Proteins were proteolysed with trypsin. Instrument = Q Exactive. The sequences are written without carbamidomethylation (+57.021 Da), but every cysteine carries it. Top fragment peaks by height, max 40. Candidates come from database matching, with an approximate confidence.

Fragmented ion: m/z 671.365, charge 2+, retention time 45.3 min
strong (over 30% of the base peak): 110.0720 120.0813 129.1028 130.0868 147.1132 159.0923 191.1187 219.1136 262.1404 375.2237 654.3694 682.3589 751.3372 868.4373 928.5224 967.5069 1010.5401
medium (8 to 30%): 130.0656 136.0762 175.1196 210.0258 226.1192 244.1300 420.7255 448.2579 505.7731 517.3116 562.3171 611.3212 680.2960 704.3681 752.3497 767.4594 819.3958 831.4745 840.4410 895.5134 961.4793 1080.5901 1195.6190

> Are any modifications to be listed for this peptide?
No, nothing to report.

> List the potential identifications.
AFIDQLHSLAAR (almost certain)

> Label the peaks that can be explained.
110.0720: H immonium, 120.0813: F immonium, 175.1196: y(1)+, 191.1187: a(2)+, 219.1136: b(2)+, 375.2237: y(7)-H2O++, 448.2579: y(8)++, 505.7731: y(9)++, 517.3116: y(5)+, 562.3171: y(10)++, 654.3694: y(6)+, 767.4594: y(7)+, 895.5134: y(8)+, 1010.5401: y(9)+

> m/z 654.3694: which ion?
The peak at m/z 654.3694 is y(6)+: the last 6 residues (HSLAAR), charge 1+.